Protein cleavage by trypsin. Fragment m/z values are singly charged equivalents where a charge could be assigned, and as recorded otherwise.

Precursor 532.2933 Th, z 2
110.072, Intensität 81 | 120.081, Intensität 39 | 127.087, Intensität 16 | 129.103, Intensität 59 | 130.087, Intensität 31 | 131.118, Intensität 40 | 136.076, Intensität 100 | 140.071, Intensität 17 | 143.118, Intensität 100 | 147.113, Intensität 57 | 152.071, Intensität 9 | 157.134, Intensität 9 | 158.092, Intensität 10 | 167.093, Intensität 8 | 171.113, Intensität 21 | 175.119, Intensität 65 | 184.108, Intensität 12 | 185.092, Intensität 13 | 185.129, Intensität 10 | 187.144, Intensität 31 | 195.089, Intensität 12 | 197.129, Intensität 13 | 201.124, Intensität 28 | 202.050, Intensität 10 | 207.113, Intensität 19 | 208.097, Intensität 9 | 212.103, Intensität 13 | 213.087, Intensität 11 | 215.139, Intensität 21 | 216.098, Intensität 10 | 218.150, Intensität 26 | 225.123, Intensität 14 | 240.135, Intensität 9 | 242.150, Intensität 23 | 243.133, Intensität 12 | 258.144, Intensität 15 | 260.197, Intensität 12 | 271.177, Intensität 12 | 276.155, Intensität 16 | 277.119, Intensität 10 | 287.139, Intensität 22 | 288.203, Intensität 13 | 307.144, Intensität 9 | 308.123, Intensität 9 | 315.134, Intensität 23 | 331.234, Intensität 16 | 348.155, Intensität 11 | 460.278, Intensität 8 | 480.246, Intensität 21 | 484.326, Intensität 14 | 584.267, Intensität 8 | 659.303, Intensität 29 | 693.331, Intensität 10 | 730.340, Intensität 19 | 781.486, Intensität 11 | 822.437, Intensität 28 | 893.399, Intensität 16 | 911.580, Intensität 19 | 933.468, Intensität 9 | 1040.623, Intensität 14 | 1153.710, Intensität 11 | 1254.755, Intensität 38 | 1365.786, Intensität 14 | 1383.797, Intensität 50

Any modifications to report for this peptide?
No, there is none to report.

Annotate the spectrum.
120.081: F immonium
129.103: y1-H2O+
130.087: y1-NH3+
147.113: y1+
225.123: b2-NH3+
242.150: b2+
260.197: y2+
331.234: y3+
460.278: y4+
822.437: y7+
933.468: y8-NH3+

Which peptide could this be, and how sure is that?
LQTNFEALK [secure, 99%]

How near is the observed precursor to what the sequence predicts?
Since the calculated m/z is 532.2928, the error works out to +1.0 ppm.

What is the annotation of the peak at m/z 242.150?
m/z 242.150 represents b2+, namely the first 2 residues (LQ), charge 1+.

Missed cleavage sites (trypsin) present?
None present.

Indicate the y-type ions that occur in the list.
y1, y2, y3, y4 and y7.